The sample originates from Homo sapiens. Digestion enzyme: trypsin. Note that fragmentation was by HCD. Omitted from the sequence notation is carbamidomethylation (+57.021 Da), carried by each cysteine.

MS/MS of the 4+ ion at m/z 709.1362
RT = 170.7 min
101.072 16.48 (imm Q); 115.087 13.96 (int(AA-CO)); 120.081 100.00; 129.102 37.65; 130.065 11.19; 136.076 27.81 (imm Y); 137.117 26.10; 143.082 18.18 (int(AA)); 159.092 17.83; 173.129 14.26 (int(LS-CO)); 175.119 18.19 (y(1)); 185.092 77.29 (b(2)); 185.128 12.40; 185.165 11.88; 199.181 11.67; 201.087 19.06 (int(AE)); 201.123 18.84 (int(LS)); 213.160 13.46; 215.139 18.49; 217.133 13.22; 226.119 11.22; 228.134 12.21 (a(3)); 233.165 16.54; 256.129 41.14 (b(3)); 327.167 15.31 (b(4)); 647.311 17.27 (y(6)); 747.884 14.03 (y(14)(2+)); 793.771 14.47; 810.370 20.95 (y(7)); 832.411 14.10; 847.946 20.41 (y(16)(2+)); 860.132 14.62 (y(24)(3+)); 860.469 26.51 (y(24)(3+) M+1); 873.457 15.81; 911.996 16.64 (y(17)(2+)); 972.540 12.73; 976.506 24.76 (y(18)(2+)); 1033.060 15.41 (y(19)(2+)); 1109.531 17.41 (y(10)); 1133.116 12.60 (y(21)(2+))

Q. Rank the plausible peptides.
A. (ac)-AAAAELSLLEKSLGLSKGNKYSAQGER, probability 99%

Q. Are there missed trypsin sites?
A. 3 missed: after K11, K17 and K20.

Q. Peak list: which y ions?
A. y1, y6, y7, y10, y14, y16, y17, y18, y19, y21 and y24.

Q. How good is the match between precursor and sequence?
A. Calc. m/z 709.1318, error +6.2 ppm.